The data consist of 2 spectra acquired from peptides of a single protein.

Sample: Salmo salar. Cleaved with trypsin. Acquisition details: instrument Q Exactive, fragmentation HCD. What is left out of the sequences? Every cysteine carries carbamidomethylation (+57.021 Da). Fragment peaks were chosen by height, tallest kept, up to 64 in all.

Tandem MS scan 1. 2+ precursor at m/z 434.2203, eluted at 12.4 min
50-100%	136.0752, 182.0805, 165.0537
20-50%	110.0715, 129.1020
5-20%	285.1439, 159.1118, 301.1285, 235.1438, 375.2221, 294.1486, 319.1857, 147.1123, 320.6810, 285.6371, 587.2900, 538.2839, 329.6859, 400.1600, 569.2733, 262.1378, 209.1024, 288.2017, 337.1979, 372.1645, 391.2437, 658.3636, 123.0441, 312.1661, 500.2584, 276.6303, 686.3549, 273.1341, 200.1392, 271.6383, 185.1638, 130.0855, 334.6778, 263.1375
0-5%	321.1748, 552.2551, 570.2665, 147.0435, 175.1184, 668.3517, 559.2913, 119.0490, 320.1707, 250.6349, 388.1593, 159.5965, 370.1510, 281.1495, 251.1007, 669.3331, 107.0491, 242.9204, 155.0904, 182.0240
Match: KAHYSVY - 0.95
Annotated peaks:
- imm(H), 110.07
- imm(Y), 136.08
- y1, 182.08
- b2, 200.14
- int(AH), 209.10
- b4++, 250.63
- int(YS), 251.10
- y2-H2O, 263.14
- int(HY-CO), 273.13
- y2, 281.15
- b5-H2O++, 285.14
- b5-NH3++, 285.64
- b5++, 294.15
- int(HY), 301.13
- b3-H2O, 319.19
- b3-NH3, 320.17
- b6-H2O++, 334.68
- b3, 337.20
- int(HYS-H2O), 370.15
- int(AHY), 372.16
- int(HYS), 388.16
- b4, 500.26
- b5-H2O, 569.27
- b5-NH3, 570.27
- b5, 587.29
- a6, 658.36
- b6-H2O, 668.35
- b6-NH3, 669.33
- b6, 686.35

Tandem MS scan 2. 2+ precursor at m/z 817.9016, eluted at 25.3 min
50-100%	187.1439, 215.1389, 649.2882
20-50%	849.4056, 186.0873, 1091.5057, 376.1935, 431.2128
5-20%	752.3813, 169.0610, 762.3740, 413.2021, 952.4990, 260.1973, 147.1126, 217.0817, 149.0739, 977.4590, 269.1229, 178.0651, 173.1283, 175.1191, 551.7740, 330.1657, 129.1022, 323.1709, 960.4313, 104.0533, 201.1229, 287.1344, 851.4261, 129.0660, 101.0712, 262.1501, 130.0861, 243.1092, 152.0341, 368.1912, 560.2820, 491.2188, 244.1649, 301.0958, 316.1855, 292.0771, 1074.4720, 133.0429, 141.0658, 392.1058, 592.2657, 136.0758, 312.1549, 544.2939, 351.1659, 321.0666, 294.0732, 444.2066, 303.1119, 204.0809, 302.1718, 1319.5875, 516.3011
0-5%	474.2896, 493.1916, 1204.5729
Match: TLTDINQSLGTDNSR - 0.99
Annotated peaks:
- imm(Q), 101.07
- int(SL-CO), 173.13
- y1, 175.12
- a2, 187.14
- int(SL), 201.12
- b2, 215.14
- int(TD), 217.08
- int(NQ), 243.11
- y2, 262.15
- int(LTD-H2O), 312.15
- b3, 316.19
- int(LTD), 330.17
- y3, 376.19
- b4-H2O, 413.20
- b4, 431.21
- int(TDIN), 444.21
- y4, 491.22
- a5, 516.30
- b5, 544.29
- y5, 592.27
- y6, 649.29
- y7, 762.37
- y8, 849.41
- y9-NH3, 960.43
- y9, 977.46
- y10-NH3, 1074.47
- y10, 1091.51
- y11, 1204.57

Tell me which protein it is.
Proteoglycan 4 isoform X1 (LOC106584136, A0A1S3PA95).

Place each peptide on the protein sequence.
TLTDINQSLGTDNSR (487-501), KAHYSVY (652-658).

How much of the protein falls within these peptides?
covered=22; length=756 residues; coverage=3%